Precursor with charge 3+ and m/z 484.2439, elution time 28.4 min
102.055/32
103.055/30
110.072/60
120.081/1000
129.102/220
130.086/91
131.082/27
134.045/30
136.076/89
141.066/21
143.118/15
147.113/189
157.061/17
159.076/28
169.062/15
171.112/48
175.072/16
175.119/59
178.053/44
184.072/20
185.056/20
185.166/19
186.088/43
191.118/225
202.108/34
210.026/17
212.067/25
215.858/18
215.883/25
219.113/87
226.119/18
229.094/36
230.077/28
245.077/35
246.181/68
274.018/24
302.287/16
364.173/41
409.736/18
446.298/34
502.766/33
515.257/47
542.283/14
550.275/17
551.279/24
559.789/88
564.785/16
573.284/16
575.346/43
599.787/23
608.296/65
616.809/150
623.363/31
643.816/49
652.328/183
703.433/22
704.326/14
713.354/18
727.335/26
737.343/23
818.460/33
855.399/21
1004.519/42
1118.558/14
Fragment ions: immonium F = 120.081 | a(2) = 191.118 | y(1)-18 = 129.102 | y(1) = 147.113 | y(12)^2 = 652.328 | y(11)^2 = 616.809 | y(1)-17 = 130.086 | y(10)^2 = 559.789 | b(2) = 219.113 | y(2) = 246.181 | y(11)-17^2 = 608.296 | y(5) = 575.346 | internal AN = 186.088 | y(9) = 1004.519 | internal NN = 229.094 | internal ED = 245.077 | y(4) = 446.298 | y(7) = 818.460 | y(9)^2 = 502.766 | immonium E = 102.055 | y(10)-17^2 = 551.279 | y(6) = 703.433 | y(7)^2 = 409.736 | y(10) = 1118.558
Leading candidate: FANNGEDKESLVK 0.99
Modifications: none; Theoretical neutral mass: 1449.7100 Da; Intensity explained: 71%; Cleavages seen: 10 of 12; Source protein: Elongation factor 3 (Esi_0003_0273, D7FW62); Protein positions: 758-770; Protein's organism: Ectocarpus siliculosus; Precursor neutral mass: 1449.710 Da; Order not shown by the fragments: G5-E6, S10-L11

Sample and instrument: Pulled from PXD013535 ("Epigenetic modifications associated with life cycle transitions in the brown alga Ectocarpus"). The analysed material came from Ectocarpus siliculosus. Sample conditions: strain: Ec32; material: histones from isolated nuclei; extract: acid-extracted histones, SDS-PAGE gel band, protease digest. Proteolysis was carried out with trypsin. Setup: Q Exactive HF-X, HCD.